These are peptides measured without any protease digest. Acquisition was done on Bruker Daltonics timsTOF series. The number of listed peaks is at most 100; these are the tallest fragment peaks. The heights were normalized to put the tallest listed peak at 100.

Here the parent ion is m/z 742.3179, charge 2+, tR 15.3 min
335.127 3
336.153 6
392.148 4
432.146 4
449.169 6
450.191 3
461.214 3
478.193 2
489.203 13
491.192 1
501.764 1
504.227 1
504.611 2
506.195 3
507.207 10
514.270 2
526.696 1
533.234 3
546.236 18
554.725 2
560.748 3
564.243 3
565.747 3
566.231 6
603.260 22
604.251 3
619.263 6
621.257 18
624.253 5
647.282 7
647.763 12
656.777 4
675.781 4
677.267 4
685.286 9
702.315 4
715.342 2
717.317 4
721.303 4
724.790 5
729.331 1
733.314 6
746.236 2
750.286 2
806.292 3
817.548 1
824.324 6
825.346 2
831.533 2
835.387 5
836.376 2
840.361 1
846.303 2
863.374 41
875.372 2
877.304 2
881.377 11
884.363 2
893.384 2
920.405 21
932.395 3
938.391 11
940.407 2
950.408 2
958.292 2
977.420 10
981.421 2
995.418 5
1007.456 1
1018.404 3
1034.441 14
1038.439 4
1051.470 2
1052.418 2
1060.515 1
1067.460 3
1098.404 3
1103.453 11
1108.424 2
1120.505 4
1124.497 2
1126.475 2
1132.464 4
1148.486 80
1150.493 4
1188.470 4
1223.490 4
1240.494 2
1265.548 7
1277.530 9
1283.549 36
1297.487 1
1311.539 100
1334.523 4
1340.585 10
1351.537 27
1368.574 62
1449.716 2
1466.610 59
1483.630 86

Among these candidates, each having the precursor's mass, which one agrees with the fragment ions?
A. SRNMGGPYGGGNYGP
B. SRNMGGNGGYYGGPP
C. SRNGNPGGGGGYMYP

It is A, SRNMGGPYGGGNYGP. Matched ions (b and y): 20 for A, 9 for B and 4 for C.

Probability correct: 0.99
What each peak is:
- 336.153: y3
- 450.191: y4
- 507.207: y5
- 564.243: y6
- 621.257: y7
- 881.377: y9
- 938.391: y10
- 995.418: y11
- 1126.475: y12
- 1240.494: y13
- 546.236: b5
- 603.260: b6
- 863.374: b8
- 920.405: b9
- 977.420: b10
- 489.203: b10^2
- 1034.441: b11
- 1148.486: b12
- 1311.539: b13
- 1368.574: b14
- 1223.490: y13-NH3
- 565.747: b12-H2O^2
- 566.231: b12-NH3^2
- 647.282: b13-H2O^2
- 647.763: b13-NH3^2
- 1351.537: b14-NH3
- 675.781: b14-H2O^2
- 835.387: a8
- 1283.549: a13
- 1340.585: a14
- 733.314: precursor-H2O^2
- 1483.630: precursor
- 335.127: GNY internal
- 392.148: GGNY internal